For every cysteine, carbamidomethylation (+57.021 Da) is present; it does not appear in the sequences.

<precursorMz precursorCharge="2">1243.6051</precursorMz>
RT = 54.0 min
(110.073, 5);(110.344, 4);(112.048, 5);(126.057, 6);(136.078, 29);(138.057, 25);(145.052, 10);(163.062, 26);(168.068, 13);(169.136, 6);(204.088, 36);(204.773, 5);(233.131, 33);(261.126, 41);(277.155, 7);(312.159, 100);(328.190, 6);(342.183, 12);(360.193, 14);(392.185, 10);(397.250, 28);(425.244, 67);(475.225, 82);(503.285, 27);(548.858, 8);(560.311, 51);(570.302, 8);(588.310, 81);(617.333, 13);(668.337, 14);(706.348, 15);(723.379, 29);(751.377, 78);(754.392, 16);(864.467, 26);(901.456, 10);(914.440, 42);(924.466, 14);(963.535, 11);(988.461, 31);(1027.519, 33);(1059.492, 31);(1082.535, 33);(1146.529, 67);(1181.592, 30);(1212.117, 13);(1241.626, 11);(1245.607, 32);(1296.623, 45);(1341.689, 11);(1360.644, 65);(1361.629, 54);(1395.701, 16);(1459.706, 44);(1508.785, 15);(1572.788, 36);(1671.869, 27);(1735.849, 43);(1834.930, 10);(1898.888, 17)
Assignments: 503.29 is y(4) | 617.33 is y(5) +N | 754.39 is y(6) +H | 988.46 is y(8) +SM[Oxidation] | 1059.49 is y(9) +A | 1146.53 is y(10) +S | 1245.61 is y(11) +V | 1360.64 is y(12) +D | 1459.71 is y(13) +V | 1572.79 is y(14) +L | 1735.85 is y(15) +Y | 1898.89 is y(16) +Y | 261.13 is b(2) +YP | 360.19 is b(3) +V | 475.23 is b(4) +D | 588.31 is b(5) +L | 751.38 is b(6) +Y | 914.44 is b(7) +Y | 1027.52 is b(8) +L | 1241.63 is b(10) +VD | 924.47 is y(8)-CH4SO | 1082.54 is y(10)-CH4SO | 1296.62 is y(12)-CH4SO | 1395.70 is y(13)-CH4SO | 1508.79 is y(14)-CH4SO | 342.18 is b(3)-H2O | 570.30 is b(5)-H2O | 233.13 is a(2) | 560.31 is a(5) | 723.38 is a(6) | 312.16 is int PVD | 328.19 is int VDL | 392.19 is int DLY | 425.24 is int PVDL | 110.07 is immonium H | 136.08 is immonium Y
Candidate peptides:
#1 YPVDLYYLVDVSASM[Oxidation]HNNIEK (confidence 99%)
Modified residues: oxidation on M15; Precursor mass error: +4.9 ppm; Explained intensity: 76%; From protein: Integrin beta-8 (ITGB8, P26012); Location: 145-165; Species: Homo sapiens; Observed mass: 2485.196 Da; Order not shown by the fragments: Y1-P2, S14-M15, N18-K21

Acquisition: The sample analysed here came from Homo sapiens. Peptides were produced with trypsin as the protease. Fragmentation method: HCD.